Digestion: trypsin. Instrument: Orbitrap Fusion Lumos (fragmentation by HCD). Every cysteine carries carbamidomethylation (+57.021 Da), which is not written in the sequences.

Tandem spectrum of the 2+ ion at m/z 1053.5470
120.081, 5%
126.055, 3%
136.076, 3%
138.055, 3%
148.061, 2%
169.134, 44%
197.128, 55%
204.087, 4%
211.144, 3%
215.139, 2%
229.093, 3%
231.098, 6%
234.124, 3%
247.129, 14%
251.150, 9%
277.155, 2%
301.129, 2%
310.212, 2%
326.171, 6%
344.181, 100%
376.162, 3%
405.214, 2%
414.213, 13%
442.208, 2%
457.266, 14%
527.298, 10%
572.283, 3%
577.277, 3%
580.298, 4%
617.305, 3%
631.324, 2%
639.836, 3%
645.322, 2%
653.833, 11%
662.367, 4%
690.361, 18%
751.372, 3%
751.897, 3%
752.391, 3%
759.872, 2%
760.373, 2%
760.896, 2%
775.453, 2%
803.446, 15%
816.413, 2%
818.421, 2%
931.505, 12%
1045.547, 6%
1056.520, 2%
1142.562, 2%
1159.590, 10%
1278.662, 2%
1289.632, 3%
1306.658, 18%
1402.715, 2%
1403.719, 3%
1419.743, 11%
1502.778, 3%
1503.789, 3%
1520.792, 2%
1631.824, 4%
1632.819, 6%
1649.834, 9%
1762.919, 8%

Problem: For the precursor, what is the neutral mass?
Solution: The expression (m/z − 1.00728) × 2 evaluates to 2105.079 Da.

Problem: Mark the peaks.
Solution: 148.061 y1 +E, 247.129 y2 +V, 344.181 y3 +P, 457.266 y4 +L, 251.150 b2 +IH, 414.213 b3 +Y, 527.298 b4 +L, 690.361 b5 +Y, 803.446 b6 +L, 931.505 b7 +Q, 1045.547 b8 +N, 1159.590 b9 +N, 580.298 b9^2+, 1306.658 b10 +F, 653.833 b10^2+, 1419.743 b11 +I, 1520.792 b12 +T, 760.896 b12^2+, 1649.834 b13 +E, 1762.919 b14 +L, 326.171 y3-H2O, 1142.562 b9-NH3, 1289.632 b10-NH3, 645.322 b10-NH3^2+, 1402.715 b11-NH3, 1502.778 b12-H2O, 751.897 b12-H2O^2+, 752.391 b12-NH3^2+, 1631.824 b13-H2O, 1632.819 b13-NH3, 816.413 b13-H2O^2+, 662.367 a5, 775.453 a6, 1278.662 a10, 169.134 PV-CO internal, 197.128 PV internal, 211.144 LP internal, 215.139 IT internal, 229.093 NN internal, 231.098 TE internal, 277.155 YL internal, 301.129 HY internal, 310.212 LPV internal, 376.162 NNF internal, 405.214 YLQ internal, 577.277 HYLY internal, 120.081 immonium F, 136.076 immonium Y, 1403.719 b11-NH3 13C, 1503.789 b12-H2O 13C

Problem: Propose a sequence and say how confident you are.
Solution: IHYLYLQNNFITELPVE - 0.99

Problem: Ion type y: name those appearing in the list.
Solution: y1, y2, y3 and y4.